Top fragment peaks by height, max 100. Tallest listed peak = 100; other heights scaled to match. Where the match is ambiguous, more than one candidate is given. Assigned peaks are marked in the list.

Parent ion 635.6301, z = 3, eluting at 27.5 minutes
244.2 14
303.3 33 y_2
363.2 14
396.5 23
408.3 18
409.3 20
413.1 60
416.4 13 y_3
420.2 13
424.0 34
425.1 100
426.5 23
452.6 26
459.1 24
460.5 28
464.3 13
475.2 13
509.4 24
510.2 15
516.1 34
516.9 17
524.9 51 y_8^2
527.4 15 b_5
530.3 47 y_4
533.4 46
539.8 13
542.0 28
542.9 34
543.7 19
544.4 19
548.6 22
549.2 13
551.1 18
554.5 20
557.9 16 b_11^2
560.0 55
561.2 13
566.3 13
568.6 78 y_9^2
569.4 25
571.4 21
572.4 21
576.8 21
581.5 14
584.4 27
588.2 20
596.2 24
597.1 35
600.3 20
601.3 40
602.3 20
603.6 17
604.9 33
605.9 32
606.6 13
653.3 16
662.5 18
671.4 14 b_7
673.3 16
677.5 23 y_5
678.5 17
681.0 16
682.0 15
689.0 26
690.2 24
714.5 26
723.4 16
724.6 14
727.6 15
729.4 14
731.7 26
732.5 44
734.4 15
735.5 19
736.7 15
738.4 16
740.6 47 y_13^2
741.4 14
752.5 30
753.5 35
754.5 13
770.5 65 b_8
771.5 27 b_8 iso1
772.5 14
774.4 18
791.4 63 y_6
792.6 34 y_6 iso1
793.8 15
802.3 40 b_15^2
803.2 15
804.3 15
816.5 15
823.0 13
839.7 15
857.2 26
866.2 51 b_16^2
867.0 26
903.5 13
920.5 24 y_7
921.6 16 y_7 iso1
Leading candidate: EPAQTSGVSQENM(ox)NLQR
Probability correct: 99%
Close rivals: none found
Chemical formula: C75H125N25O31S
Precursor mass error: -0.5 ppm
Share of listed intensity explained: 26%
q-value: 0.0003
Precursor neutral mass: 1903.868 Da

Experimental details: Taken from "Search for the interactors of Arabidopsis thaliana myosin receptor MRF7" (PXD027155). Sample species: Arabidopsis thaliana. Experimental condition: strain: Col-0; material: whole seedlings; genotype: overexpression of GFP-MRF7; treatment: GFP-Trap pull-down; time: 2 weeks; medium: half-strength MS agar; extract: GFP-Trap co-immunoprecipitate, in-gel trypsin digest. The enzyme used for digestion was trypsin. Spectra from LTQ Orbitrap Velos, fragmentation method CID. The fragment scans are low resolution (about ±0.5 m/z).